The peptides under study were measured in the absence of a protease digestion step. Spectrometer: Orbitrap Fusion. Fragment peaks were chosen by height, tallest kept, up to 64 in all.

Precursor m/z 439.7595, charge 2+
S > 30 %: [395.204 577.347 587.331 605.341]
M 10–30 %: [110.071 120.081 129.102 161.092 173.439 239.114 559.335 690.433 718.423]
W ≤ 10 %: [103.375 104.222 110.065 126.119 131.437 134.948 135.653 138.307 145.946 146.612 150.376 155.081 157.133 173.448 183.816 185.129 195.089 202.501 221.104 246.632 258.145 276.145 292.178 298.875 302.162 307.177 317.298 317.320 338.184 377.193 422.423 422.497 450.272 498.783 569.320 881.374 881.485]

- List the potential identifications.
    HTVGPLLAA	99%

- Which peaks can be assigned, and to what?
  imm H: 110.071
GP internal: 155.081
LA-CO internal: 157.133
y2+: 161.092
LA internal: 185.129
b2-H2O+: 221.104
b2+: 239.114
b5++: 246.632
TVG internal: 258.145
b3+: 338.184
b4-H2O+: 377.193
b4+: 395.204
a6+: 577.347
b6-H2O+: 587.331
b6+: 605.341
a7+: 690.433
b7+: 718.423

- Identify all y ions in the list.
  y2.

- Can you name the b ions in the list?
  b2, b3, b4, b5, b6 and b7.

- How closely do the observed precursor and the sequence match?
  The calculated m/z is 439.7584, so the error is +2.6 ppm.